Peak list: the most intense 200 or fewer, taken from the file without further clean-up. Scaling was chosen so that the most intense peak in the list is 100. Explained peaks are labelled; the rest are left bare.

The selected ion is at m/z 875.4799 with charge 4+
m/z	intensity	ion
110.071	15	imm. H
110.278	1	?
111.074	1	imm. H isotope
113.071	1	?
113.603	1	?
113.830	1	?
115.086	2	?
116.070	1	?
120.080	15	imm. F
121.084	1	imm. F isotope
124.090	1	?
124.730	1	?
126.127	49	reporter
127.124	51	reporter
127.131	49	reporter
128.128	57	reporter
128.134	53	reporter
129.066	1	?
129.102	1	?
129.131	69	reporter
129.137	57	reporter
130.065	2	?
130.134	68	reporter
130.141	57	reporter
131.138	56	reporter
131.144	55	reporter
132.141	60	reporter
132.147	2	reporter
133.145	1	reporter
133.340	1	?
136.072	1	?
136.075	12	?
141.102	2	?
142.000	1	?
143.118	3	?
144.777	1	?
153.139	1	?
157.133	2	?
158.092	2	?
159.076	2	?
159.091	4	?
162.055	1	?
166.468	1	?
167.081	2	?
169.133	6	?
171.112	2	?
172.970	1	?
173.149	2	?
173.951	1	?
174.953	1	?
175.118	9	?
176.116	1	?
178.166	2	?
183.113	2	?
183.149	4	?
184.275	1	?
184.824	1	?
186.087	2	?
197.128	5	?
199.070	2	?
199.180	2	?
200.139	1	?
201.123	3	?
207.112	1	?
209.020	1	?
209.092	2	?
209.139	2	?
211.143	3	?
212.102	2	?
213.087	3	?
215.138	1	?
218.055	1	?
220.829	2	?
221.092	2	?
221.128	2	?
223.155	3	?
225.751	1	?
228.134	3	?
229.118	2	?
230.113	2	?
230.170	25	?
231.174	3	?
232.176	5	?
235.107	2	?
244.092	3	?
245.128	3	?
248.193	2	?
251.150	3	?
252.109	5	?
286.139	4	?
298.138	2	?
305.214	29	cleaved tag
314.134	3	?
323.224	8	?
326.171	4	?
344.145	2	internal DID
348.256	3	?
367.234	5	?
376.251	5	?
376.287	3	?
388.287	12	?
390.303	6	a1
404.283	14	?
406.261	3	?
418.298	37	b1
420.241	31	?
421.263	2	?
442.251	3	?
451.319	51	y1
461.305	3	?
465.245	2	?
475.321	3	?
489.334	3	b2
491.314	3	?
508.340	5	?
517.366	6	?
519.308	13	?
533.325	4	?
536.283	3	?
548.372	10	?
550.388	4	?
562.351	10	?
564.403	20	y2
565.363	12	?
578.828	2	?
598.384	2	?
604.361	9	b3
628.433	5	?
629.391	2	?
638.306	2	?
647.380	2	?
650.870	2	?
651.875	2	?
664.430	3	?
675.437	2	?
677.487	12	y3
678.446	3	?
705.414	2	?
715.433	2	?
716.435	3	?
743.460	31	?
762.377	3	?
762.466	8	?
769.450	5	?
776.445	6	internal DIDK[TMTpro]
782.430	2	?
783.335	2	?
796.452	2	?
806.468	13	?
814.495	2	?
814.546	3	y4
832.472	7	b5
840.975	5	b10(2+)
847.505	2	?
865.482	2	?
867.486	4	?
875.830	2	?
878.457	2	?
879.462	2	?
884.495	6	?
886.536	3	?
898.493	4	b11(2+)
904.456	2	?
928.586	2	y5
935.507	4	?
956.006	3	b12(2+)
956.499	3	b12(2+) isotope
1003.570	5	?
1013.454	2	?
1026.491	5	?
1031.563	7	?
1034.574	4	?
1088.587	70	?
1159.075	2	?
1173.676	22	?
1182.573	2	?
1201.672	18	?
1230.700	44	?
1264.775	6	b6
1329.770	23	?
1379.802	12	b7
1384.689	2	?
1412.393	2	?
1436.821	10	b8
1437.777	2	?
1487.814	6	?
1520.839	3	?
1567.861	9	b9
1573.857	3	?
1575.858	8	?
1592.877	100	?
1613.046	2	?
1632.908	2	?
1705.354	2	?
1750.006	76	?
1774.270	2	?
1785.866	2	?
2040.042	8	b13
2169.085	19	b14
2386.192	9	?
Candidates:
* [TMTpro]-LADIDK[TMTpro]DGMLDDEEFALANHLIK[TMTpro] (confidence 0.99)
Modifications: a TMTpro tag on the N-terminus, a TMTpro tag on K6 and a TMTpro tag on K23 | Formula: C137[13C]21H255N31[15N]6O48S | Error: +0.2 ppm | Share of listed intensity explained: 52% | Backbone bonds with an ion: 18 of 22 | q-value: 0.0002 | Observed mass: 3497.890 Da | Residues whose order the peaks leave open: I4-D5, F15-A18

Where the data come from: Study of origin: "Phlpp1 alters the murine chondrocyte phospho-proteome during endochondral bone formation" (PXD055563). The sample was prepared from Mus musculus. Experimental condition: material: chondrocytes; extract: total protein (unenriched); fraction: 03. Protein digestion was performed with trypsin. Spectra from Orbitrap Fusion Lumos.